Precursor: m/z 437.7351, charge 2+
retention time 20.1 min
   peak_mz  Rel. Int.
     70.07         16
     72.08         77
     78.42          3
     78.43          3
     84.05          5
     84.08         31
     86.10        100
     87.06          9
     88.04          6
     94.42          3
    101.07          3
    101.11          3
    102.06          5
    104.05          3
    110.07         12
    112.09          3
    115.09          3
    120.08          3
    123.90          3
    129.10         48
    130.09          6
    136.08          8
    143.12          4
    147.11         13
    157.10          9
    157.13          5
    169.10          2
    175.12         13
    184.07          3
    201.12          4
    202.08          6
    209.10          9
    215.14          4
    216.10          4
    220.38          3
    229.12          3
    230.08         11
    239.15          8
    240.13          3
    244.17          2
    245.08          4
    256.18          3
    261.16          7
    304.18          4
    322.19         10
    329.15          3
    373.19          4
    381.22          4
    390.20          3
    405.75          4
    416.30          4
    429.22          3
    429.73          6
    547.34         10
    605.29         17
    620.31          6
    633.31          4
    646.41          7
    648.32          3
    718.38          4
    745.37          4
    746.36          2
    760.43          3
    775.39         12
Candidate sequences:
1. VGISQENK (firm)
Mods: none
Monoisotopic mass: 873.4556 Da
Share of listed intensity explained: 62%
Backbone bonds with an ion: 6 of 7
Taxon: Homo sapiens
Order not fixed by the main ion series: S4-Q5
What each peak is:
  72.08 Imm-V
  84.05 Imm-E-H2O
  84.08 Imm-K-NH3
  86.10 Imm-L/I
  87.06 Imm-N
  101.07 Imm-Q
  101.11 Imm-K
  102.06 Imm-E
  129.10 a(2)
  130.09 y(1)-NH3
  147.11 y(1)
  157.10 b(2)
  201.12 int. IS
  216.10 int. SQ
  261.16 y(2)
  390.20 y(3)
  429.22 prec-NH3(2+)
  605.29 y(5)
  718.38 y(6)
  775.39 y(7)

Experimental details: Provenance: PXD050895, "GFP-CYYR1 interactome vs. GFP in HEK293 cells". The sample derives from Homo sapiens. Sample details: strain: HEK293; material: cell lysate; extract: GFP-Trap affinity pull-down. The digesting enzyme was trypsin. Fragmentation: HCD; instrument: Q Exactive HF-X.